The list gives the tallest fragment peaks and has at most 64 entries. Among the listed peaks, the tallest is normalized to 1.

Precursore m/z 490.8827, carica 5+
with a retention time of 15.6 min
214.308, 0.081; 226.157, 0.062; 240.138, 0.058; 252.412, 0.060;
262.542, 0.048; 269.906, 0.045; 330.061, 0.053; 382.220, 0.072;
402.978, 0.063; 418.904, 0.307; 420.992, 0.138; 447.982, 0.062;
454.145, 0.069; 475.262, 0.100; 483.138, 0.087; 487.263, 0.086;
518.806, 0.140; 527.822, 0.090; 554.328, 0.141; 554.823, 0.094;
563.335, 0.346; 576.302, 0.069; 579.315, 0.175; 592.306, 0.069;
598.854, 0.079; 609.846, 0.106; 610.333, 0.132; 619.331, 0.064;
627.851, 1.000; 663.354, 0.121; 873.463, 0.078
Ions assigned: 475.262 -> y4, 576.302 -> y5 +T, 663.354 -> y6 +S, 873.463 -> y8 +PI, 579.315 -> y10++ +QR, 627.851 -> y11++ +P, 418.904 -> y11+++, 226.157 -> b2 +KP, 527.822 -> b10++, 563.335 -> b11++ +A, 598.854 -> b12++ +A, 619.331 -> y11-NH3++, 518.806 -> b10-H2O++, 554.328 -> b11-H2O++, 554.823 -> b11-NH3++, 382.220 -> internal PQR, 487.263 -> internal TQRT
Candidate sequences:
* KPKKPLTSSSAAPQRPISTQRTA, fairly confident
PTMs: none
Chemical formula: C105H184N34O33
Monoisotopic mass: 2449.3765 Da
Precursor error: +0.2 ppm
Cleavages seen: 9 of 22
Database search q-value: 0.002
Protein match: Microtubule-associated protein RP/EB family member 1 (MAPRE1, Q15691)
Protein positions: 148-170
Protein's organism: Homo sapiens
Order taken from the database: K1-P2, K3-S10, Q14-R15, P16-I17, Q20-A23

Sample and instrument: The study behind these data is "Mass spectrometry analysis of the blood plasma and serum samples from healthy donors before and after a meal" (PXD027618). Biological source: Homo sapiens. Sample conditions: material: blood serum; clinical group: healthy; extract: endogenous peptides (below 10 kDa ultrafiltrate, C18 desalted). The spectra come from peptides that were not subjected to protease digestion. MS/MS acquired on Q Exactive HF.